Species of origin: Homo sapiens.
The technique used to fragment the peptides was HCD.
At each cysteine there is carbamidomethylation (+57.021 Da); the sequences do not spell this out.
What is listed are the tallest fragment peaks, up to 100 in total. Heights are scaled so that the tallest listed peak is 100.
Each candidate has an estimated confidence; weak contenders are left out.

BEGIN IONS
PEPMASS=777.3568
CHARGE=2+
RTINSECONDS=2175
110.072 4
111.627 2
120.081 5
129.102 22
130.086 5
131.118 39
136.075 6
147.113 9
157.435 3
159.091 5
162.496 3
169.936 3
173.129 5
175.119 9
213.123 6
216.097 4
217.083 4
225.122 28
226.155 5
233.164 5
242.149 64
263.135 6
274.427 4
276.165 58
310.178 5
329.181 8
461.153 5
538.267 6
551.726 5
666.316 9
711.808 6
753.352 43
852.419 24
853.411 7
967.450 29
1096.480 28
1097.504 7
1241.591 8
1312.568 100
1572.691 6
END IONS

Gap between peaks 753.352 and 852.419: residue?
That is a gap of 99.067, so it matches valine (V) (residue mass 99.068).

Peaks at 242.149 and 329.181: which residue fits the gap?
The spacing of 87.032 matches serine (S), whose residue mass is 87.032.

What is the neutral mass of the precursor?
Neutral mass = 2 × (m/z − 1.00728) = 1552.699 Da.

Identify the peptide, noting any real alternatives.
* LQSEEDVSQFDTR (0.99)

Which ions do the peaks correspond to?
120.081 = imm. F, 175.119 = y1, 216.097 = internal QS, 217.083 = internal SE, 225.122 = b2-NH3, 242.149 = b2, 276.165 = y2, 329.181 = b3, 461.153 = internal SEED, 538.267 = y4, 666.316 = y5, 711.808 = y12-H2O 2+, 753.352 = y6, 852.419 = y7, 967.450 = y8, 1096.480 = y9, 1312.568 = y11